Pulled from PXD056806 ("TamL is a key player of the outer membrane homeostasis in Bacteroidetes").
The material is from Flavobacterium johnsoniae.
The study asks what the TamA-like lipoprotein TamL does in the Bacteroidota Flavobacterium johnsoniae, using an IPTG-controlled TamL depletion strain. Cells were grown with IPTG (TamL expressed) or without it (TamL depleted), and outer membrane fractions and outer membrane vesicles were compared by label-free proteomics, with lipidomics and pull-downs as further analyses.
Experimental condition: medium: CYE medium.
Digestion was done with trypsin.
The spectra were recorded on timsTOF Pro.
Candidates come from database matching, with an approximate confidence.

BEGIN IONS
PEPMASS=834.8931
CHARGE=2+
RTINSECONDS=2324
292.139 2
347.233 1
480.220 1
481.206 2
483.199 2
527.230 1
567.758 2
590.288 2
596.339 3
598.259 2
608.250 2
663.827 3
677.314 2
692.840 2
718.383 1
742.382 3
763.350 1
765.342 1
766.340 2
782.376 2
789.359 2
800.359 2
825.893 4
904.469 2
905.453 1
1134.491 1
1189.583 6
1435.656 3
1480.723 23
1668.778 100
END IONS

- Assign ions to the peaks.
  347.233 = y_3 +ISK | 718.383 = y_6 +NEQ | 904.469 = y_7 +W | 1189.583 = y_10 +GVE | 663.827 = y_11^2 +H | 1480.723 = y_13 +PG | 765.342 = b_8 | 1435.656 = b_13 | 825.893 = parent-18^2

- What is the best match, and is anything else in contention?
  {"GMPGHGVEWNEQISK": "99%"}

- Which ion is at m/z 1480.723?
  m/z 1480.723 is due to y_13, that is, the last 13 residues (PGHGVEWNEQISK), charge 1+.

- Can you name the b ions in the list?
  b8 and b13.

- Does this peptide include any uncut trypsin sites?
  Missed cleavages: none.

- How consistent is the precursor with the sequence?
  Computed m/z 834.8936, giving -0.6 ppm error.